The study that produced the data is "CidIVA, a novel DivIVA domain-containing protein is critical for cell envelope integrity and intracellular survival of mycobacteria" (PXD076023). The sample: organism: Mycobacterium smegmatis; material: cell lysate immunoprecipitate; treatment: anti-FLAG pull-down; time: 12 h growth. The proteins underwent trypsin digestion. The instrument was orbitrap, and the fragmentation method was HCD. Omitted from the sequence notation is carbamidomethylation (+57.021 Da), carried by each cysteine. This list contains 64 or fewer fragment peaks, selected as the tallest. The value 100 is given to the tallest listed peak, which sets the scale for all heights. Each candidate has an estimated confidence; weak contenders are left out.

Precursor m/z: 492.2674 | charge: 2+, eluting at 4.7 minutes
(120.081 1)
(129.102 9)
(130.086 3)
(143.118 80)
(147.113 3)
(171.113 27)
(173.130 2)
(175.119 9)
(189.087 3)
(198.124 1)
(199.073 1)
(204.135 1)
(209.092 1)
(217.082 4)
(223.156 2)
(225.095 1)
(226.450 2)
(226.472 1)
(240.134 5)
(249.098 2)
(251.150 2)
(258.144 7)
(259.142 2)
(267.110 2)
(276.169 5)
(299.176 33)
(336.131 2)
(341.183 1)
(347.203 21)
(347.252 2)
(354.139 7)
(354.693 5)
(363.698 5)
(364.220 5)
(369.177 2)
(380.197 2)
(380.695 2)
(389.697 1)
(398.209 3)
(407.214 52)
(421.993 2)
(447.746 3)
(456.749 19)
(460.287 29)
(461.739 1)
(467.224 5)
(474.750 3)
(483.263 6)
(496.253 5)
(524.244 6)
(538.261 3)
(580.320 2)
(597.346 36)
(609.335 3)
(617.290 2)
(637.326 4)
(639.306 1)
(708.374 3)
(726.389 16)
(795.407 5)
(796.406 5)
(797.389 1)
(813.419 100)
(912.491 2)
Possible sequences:
  AVSEHLATR, firm, 99%
Mods: none | Elemental formula: C41H70N14O14 | Matched intensity: 89% | Backbone bonds with an ion: 8 of 8 | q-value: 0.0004 | Observed mass: 982.520 Da | Residues whose order the peaks leave open: none
Assigned peaks:
a2 143.118
b2 171.113
y1 175.119
SE-CO internal 189.087
SE-H2O internal 199.073
SE internal 217.082
HL-CO internal 223.156
b3-H2O 240.134
EH-H2O internal 249.098
HL internal 251.150
b3 258.144
y2-NH3 259.142
EH internal 267.110
y2 276.169
y5++ 299.176
SEH-H2O internal 336.131
y3 347.203
SEH internal 354.139
y6++ 363.698
b4-H2O 369.177
y7-H2O++ 398.209
y7++ 407.214
y8-H2O++ 447.746
y8++ 456.749
y4 460.287
SEHL internal 467.224
precursor-H2O++ 483.263
a5 496.253
b5 524.244
y5-NH3 580.320
y5 597.346
a6 609.335
b6 637.326
y6 726.389
y7-H2O 795.407
y7 813.419
y8 912.491